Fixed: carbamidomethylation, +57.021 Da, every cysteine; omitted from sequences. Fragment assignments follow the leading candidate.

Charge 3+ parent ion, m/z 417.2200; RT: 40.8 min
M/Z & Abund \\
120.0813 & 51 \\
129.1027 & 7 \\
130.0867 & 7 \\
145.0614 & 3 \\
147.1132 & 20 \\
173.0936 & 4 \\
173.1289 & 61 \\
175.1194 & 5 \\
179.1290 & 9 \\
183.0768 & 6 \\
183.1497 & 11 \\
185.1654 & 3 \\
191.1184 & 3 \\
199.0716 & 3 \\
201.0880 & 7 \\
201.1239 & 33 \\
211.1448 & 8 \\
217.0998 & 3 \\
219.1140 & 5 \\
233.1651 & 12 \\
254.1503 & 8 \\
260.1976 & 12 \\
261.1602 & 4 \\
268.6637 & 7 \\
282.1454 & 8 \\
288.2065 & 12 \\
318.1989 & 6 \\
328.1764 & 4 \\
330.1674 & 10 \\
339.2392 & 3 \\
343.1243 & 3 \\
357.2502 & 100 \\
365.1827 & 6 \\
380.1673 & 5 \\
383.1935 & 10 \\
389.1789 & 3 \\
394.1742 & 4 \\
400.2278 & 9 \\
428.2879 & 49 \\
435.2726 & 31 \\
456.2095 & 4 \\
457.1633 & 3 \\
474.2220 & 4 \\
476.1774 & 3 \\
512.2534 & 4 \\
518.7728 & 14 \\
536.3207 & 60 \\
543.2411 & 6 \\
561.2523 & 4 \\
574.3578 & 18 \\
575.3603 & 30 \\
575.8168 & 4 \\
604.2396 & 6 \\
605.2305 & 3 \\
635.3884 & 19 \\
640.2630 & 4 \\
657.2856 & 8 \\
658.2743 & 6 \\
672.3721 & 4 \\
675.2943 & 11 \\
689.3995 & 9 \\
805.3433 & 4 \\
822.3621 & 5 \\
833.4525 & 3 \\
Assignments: y_1 (147.1132) | y_2 (260.1976) | y_3 (357.2502) | y_3(2+) (179.1290) | y_4 (428.2879) | y_5 (575.3603) | y_6 (689.3995) | y_8 (833.4525) | b_2 (201.1239) | b_3 (330.1674) | b_5 (474.2220) | b_6 (561.2523) | b_7 (675.2943) | b_8 (822.3621) | y_1-H2O (129.1027) | y_1-NH3 (130.0867) | y_3-H2O (339.2392) | y_6-NH3 (672.3721) | b_5-H2O (456.2095) | b_6-H2O (543.2411) | b_7-H2O (657.2856) | b_7-NH3 (658.2743) | b_8-NH3 (805.3433) | a_2 (173.1289) | internal SG (145.0614) | internal PL-CO (183.1497) | internal FA-CO (191.1184) | internal PL (211.1448) | internal FA (219.1140) | immonium F (120.0813)
Peptide call: SLESGSNFAPLK
Estimated confidence: near certain, 99%
Mods: none; Molecular formula: C55H88N14O19; Calculated mass: 1248.6350 Da; Backbone bonds with an ion: 10 of 11; Source protein: Tumor necrosis factor alpha-induced protein 3 (TNFAIP3, P21580); Measured neutral mass: 1248.638 Da; Order not shown by the fragments: S1-L2

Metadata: Sample organism: Homo sapiens. Peptides were generated by digestion with trypsin. Peptides were fragmented with HCD.